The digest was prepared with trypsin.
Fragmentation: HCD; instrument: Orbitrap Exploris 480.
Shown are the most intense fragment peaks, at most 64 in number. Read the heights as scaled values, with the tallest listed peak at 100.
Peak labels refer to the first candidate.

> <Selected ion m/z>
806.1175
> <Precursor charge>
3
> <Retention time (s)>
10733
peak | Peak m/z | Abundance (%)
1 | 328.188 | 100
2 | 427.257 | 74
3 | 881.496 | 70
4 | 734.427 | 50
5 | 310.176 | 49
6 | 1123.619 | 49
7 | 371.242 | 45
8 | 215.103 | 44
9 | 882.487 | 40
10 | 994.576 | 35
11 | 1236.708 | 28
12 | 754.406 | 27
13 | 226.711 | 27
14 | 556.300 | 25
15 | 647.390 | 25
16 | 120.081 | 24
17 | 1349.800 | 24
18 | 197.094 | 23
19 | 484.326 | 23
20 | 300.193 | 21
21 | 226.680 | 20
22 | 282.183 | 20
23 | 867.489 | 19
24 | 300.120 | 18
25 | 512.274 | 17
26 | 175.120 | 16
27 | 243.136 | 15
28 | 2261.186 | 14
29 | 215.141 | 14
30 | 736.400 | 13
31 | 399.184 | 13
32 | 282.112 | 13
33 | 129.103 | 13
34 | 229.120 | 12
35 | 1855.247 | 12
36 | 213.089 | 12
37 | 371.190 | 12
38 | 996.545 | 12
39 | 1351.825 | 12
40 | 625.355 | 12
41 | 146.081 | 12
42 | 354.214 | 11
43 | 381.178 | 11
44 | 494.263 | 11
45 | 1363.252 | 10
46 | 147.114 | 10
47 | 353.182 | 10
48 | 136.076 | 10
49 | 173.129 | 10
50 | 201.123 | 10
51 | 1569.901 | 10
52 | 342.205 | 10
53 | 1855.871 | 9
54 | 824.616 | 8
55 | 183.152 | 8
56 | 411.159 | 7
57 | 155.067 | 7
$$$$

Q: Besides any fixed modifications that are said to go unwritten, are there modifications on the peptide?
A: Yes, the peptide is modified: acetylation on the N-terminus.

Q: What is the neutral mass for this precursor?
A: A neutral mass of 2415.331 Da follows from (m/z − 1.00728) × 3.

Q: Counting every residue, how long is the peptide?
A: The peptide has 21 residues.

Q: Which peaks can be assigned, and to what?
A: immonium F (120.081), immonium Y (136.076), y1 (175.120), b2-H2O (197.094), int. VE-CO (201.123), int. PD (213.089), b2 (215.103), int. TL (215.141), int. VE (229.120), int. EL (243.136), int. PDS-H2O (282.112), int. PDS (300.120), a3 (300.193), b3-H2O (310.176), b3 (328.188), int. LVE (342.205), y3-NH3 (354.214), y3 (371.242), b4 (427.257), y4 (484.326), int. PDSVL (512.274), b5 (556.300), int. PDSVLL (625.355), y5 (647.390), y6 (734.427), y7 (881.496), y8 (994.576), y9 (1123.619), y10 (1236.708), y11 (1349.800)

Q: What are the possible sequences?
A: [Acetyl]-ATLVELPDSVLLEIFSYLPVR [high]

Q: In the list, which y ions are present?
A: y1, y3, y4, y5, y6, y7, y8, y9, y10 and y11.

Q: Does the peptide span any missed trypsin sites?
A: No missed sites.

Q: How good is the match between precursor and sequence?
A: The mass error is +0.2 ppm, as the calculated m/z is 806.1173.